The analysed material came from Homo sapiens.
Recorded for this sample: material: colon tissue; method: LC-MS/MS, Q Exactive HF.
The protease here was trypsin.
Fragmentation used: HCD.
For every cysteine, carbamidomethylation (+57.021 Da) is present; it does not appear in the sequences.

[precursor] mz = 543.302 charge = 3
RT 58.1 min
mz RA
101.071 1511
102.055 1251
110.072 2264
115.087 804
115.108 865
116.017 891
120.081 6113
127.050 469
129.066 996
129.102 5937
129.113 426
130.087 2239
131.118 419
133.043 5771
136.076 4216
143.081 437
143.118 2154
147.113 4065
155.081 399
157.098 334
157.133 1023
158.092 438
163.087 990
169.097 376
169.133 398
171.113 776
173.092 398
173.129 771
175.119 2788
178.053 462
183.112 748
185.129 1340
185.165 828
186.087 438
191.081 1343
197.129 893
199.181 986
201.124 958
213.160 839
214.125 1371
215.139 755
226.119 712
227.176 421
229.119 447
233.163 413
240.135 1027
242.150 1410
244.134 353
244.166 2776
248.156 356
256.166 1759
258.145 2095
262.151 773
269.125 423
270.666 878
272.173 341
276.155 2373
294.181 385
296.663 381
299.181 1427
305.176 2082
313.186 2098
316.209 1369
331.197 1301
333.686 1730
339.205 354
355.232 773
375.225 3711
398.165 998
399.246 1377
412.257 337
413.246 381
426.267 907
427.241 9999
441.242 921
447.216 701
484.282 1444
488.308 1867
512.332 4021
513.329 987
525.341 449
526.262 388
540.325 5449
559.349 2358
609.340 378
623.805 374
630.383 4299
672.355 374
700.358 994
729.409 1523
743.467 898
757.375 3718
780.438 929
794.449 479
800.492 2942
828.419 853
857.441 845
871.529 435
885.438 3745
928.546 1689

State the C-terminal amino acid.
Residue: lysine (K).

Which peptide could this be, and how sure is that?
* RAAQLCGAGLAAIVEK (very high)

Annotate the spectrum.
immonium Q: 101.07
immonium E: 102.06
y1-18: 129.10
a1: 129.11
y1-17: 130.09
immonium C(cam): 133.04
y1: 147.11
GAG internal: 186.09
b4(2+): 214.13
AGL internal: 242.15
LAA internal: 256.17
y2-18: 258.15
b5-17(2+): 262.15
b5(2+): 270.67
y2: 276.16
b3: 299.18
AQL internal: 313.19
AAIV internal: 355.23
y3: 375.23
a4: 399.25
b4: 427.24
y4: 488.31
a5: 512.33
b5: 540.33
y5: 559.35
y6: 630.38
b6: 700.36
y7: 743.47
b7: 757.38
y8: 800.49
b8: 828.42
a9: 857.44
y9: 871.53
b9: 885.44
y10: 928.55

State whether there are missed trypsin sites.
1, on the C-terminal side of R1.

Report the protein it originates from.
Hexokinase HKDC1 (HKDC1, Q2TB90), residues 828 to 843.

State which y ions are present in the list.
y1, y2, y3, y4, y5, y6, y7, y8, y9 and y10.